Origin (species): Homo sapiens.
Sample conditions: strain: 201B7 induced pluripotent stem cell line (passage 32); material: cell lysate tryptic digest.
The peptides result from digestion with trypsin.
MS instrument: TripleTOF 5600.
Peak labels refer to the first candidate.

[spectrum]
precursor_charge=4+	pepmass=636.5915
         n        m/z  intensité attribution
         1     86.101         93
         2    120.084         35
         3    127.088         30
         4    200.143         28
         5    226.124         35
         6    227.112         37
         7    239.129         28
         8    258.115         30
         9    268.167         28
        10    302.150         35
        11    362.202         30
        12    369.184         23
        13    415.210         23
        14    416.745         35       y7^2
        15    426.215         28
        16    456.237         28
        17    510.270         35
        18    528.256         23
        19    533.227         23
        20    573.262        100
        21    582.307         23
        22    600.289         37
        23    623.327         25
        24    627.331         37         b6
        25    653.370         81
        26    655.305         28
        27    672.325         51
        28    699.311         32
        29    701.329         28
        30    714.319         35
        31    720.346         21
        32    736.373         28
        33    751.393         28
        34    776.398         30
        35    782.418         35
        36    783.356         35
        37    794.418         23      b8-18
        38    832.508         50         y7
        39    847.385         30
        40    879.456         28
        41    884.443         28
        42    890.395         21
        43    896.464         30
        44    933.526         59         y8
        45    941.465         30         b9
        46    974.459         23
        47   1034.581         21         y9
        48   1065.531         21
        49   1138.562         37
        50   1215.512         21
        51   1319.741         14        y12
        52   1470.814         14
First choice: ELGLVDGQELAVADVTTPQTVLFK
Est. probability: 90%
Modified residues: none | Chemical formula: C114H187N27O38 | Calculated mass: 2542.3530 Da | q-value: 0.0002 | Neutral mass: 2542.337 Da